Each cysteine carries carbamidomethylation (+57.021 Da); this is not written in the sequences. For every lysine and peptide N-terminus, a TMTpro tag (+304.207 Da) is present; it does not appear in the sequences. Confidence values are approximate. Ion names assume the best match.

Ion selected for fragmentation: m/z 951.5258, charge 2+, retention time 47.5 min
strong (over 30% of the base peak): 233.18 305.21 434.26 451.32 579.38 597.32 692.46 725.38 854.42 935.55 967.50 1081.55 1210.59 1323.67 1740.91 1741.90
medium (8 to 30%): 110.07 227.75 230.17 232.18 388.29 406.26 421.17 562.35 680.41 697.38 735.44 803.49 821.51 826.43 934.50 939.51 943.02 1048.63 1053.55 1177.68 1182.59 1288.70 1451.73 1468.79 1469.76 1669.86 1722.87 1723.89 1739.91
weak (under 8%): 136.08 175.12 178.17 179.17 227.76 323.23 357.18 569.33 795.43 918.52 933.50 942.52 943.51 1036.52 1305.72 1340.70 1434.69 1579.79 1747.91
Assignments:
y1	451.32
y2	579.38
y3	692.46
y4	821.51
y5	935.55
y6	1048.63
y7	1177.68
y9	1468.79
b1	434.26
b2	597.32
b3	725.38
b4	854.42
b5	967.50
b6	1081.55
b7	1210.59
b8	1323.67
b9	1451.73
y2-NH3	562.35
y4-H2O	803.49
y5-NH3	918.52
y8-NH3	1288.70
b9-NH3	1434.69
a1	406.26
a2	569.33
a3	697.38
a4	826.43
a5	939.51
a6	1053.55
a7	1182.59
precursor-H2O++	942.52
precursor-NH3++	943.02
int ELN	357.18
int YQE	421.17
imm. Y	136.08
cleaved tag	305.21
Leading candidate: EYQELNELQK (very strong, 99%)
Modified residues: only the fixed ones; Formula: C72[13C]14H138N16[15N]4O27; Theoretical neutral mass: 1901.0391 Da; Precursor error: -1.1 ppm; Bond coverage: 9 of 9; Protein match: Protein mono-ADP-ribosyltransferase PARP14 (PARP14, Q460N5); Protein positions: 1471-1480; Residues the ladder does not order: none

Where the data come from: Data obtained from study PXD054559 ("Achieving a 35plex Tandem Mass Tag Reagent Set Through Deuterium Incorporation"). Sampled organism(s): Homo sapiens. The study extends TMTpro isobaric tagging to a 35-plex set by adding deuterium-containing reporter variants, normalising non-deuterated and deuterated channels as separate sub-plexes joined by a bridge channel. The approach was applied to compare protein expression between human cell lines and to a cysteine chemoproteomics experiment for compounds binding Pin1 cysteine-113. Conditions of this sample: material: cells. For digestion, trypsin was used. Method used for fragmentation: HCD.